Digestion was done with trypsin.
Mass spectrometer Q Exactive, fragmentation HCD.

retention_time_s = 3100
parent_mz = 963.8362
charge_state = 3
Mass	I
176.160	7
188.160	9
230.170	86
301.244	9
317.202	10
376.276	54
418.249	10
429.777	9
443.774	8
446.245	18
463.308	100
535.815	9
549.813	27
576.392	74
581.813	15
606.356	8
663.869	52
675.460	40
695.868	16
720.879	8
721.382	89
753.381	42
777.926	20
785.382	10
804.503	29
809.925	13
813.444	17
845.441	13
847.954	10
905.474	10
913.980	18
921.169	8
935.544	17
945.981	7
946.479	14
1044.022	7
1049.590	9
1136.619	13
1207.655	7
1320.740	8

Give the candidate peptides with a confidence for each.
[+229.1629]-SEM[+15.9949]K[+229.1629]M[+15.9949]EIDDLASNMEVISK[+229.1629]
Posterior probability: 0.99

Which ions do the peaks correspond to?
intact tag 230.170
b1 317.202
y1 376.276
a2 418.249
b2 446.245
y2 463.308
y3 576.392
y4 675.460
b9^2 785.382
y5 804.503
y6 935.544
y7 1049.590
y8 1136.619
y9 1207.655
y10 1320.740

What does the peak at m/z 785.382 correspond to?
m/z 785.382 is assigned as b9^2, that is, the first 9 residues (SEMKMEIDD), charge 2+.